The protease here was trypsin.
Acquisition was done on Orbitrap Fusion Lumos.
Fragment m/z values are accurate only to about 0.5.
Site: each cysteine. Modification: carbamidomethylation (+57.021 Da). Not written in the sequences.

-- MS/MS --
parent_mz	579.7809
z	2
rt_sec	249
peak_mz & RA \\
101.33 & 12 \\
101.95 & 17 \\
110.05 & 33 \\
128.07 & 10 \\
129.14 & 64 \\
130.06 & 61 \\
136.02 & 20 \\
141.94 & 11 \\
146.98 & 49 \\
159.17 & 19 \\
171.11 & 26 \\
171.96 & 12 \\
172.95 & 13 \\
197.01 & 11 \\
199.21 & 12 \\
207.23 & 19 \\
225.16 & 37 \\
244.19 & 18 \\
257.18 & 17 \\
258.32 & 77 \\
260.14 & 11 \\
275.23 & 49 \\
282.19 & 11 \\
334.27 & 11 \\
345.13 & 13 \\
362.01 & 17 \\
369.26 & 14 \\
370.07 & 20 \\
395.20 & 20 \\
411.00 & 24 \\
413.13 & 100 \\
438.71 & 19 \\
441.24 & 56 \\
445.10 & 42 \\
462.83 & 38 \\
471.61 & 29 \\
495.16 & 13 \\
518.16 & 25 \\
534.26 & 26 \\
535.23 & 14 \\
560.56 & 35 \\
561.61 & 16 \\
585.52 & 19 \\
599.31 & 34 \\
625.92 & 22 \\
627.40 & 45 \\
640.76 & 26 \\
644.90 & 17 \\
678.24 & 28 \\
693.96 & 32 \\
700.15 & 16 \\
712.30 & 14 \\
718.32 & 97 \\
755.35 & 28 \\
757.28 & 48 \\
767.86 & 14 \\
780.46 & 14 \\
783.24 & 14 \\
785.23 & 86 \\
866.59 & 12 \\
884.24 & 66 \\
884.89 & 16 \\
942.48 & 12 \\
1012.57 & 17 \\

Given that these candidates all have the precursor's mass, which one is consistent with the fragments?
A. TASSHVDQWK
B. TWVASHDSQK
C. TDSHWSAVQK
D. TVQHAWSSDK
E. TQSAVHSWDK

C
Matching the b and y ions to the spectrum gives 4 for A, 5 for B, 11 for C, 3 for D and 3 for E.

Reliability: confident
Ion assignments: {"y1": 146.98, "y2": 275.23, "y4": 445.10, "y6": 718.32, "y8": 942.48, "b4": 441.24, "b5": 627.40, "b7": 785.23, "b8": 884.24, "b9": 1012.57, "y2-H2O": 257.18, "a4": 413.13, "imm(H)": 110.05, "imm(W)": 159.17}